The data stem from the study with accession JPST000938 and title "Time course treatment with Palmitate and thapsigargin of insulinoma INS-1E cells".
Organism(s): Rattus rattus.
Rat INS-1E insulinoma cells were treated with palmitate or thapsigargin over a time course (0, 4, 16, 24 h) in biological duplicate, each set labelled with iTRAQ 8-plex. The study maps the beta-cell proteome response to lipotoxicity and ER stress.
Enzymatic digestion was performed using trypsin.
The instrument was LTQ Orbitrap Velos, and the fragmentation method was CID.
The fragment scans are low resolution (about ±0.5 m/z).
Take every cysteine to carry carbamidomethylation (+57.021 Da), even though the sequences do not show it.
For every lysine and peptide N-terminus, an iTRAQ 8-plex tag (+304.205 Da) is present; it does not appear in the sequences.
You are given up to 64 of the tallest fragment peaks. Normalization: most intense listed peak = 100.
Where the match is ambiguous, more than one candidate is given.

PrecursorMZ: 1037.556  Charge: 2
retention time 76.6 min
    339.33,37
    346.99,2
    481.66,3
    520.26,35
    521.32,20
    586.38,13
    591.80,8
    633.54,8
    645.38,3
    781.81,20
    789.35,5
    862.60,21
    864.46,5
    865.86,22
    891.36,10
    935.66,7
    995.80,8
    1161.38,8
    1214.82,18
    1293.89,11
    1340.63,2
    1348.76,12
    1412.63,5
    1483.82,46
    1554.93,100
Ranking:
- YTIVVSATASDAAPLQY (confidence 0.85)
Elemental formula: C87[13C]7H148N21[15N]O30
Peptide ends: one end was not made by the enzyme
Marked peaks:
| m/z | ion |
|---|---|
| 1554.93 | b13 |
| 1483.82 | b12 |
| 520.26 | y4 |
| 862.60 | b5-H2O |
| 781.81 | b4 |
| 1293.89 | y13 |
| 935.66 | y9 |
| 864.46 | y8 |
| 1412.63 | b11 |
| 645.38 | y6-NH3 |